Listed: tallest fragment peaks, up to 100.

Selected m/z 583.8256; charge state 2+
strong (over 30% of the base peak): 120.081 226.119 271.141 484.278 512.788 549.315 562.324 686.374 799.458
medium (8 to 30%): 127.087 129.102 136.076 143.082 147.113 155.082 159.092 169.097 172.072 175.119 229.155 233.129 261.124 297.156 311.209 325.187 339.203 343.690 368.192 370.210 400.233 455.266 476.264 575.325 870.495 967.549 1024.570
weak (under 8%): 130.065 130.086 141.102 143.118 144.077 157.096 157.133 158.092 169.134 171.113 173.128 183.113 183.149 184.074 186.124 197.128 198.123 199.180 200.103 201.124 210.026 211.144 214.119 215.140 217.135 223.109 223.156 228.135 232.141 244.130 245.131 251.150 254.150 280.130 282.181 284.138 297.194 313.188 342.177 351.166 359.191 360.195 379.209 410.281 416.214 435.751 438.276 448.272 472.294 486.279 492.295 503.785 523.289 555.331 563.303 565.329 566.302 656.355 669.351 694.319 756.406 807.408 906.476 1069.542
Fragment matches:
175.119: y1
232.141: y2
379.209: y3
492.295: y4
549.315: y5
686.374: y6
343.690: y6 2+
799.458: y7
400.233: y7 2+
870.495: y8
435.751: y8 2+
967.549: y9
484.278: y9 2+
1024.570: y10
512.788: y10 2+
143.082: b1
200.103: b2
297.156: b3
368.192: b4
158.092: y1-NH3
669.351: y6-NH3
127.087: GP-CO internal
141.102: PA-CO internal
143.118: GL-CO internal
155.082: GP internal
169.097: PA internal
171.113: GL internal
223.156: LH-CO internal
226.119: GPA internal
251.150: LH internal
282.181: PAL internal
339.203: GPAL internal
476.264: PALHG internal
120.081: F immonium
Hits:
- (carb)-VGPALHGLFGR | highly likely, 85%
- something unlisted | less likely, 15%
Theoretical neutral mass: 1165.6356 Da | Matched intensity: 56% | Residues whose order the peaks leave open: none

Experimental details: Organism of origin: Sporothrix sp. Digest: trypsin. Spectra from Orbitrap Exploris 480, fragmentation method HCD.